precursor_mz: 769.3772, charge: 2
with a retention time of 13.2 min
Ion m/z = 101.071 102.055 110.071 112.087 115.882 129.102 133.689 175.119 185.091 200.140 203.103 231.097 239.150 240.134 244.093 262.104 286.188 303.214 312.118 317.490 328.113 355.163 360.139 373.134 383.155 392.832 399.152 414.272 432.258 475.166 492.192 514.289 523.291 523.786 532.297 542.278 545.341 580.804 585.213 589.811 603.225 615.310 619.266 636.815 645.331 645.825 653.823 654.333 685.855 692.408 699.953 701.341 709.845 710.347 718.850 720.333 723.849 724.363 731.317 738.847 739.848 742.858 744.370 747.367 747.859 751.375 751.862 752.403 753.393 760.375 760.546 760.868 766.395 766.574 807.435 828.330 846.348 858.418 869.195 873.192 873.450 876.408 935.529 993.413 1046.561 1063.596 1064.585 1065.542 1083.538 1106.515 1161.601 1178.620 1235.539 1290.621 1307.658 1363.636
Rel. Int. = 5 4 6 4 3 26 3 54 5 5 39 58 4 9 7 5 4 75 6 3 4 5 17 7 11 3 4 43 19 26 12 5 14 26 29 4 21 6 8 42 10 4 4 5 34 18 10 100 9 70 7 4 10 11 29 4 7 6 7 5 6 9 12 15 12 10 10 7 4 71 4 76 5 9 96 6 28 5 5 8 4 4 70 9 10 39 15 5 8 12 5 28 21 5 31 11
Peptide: TEEDQKDFLEKR (near certain)
Modifications: none
Elemental formula: C65H104N18O25
Monoisotopic mass: 1536.7420 Da
Precursor error: -1.4 ppm
Matched intensity: 76%
Backbone bonds with an ion: 11 of 11
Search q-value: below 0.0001
Precursor neutral mass: 1536.740 Da
Order taken from the database: none
Interpreted peaks: 175.119: y_1 | 303.214: y_2 | 432.258: y_3 | 545.341: y_4 | 692.408: y_5 | 807.435: y_6 | 935.529: y_7 | 1063.596: y_8 | 532.297: y_8²⁺ | 1178.620: y_9 | 589.811: y_9²⁺ | 1307.658: y_10 | 654.333: y_10²⁺ | 718.850: y_11²⁺ | 231.097: b_2 | 360.139: b_3 | 475.166: b_4 | 603.225: b_5 | 731.317: b_6 | 846.348: b_7 | 993.413: b_8 | 1235.539: b_10 | 1363.636: b_11 | 286.188: y_2-NH3 | 1046.561: y_8-NH3 | 523.291: y_8-H2O²⁺ | 523.786: y_8-NH3²⁺ | 580.804: y_9-H2O²⁺ | 1290.621: y_10-NH3 | 645.331: y_10-H2O²⁺ | 645.825: y_10-NH3²⁺ | 709.845: y_11-H2O²⁺ | 710.347: y_11-NH3²⁺ | 585.213: b_5-H2O | 828.330: b_7-H2O | 203.103: a_2 | 760.375: prec-H2O²⁺ | 760.868: prec-NH3²⁺ | 244.093: int DQ | 373.134: int EDQ | 101.071: immonium Q | 102.055: immonium E | 112.087: immonium R-NH3

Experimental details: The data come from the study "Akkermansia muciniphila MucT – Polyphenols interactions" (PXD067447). The sample was obtained from Akkermansia muciniphila ATCC BAA-835. Conditions of this sample: strain: MucT (ATCC BAA-835); material: cells; medium: basal medium; treatment: vehicle control; time: 12 h. The proteins underwent trypsin digestion. Fragmentation by HCD; spectra measured on Orbitrap Exploris 480.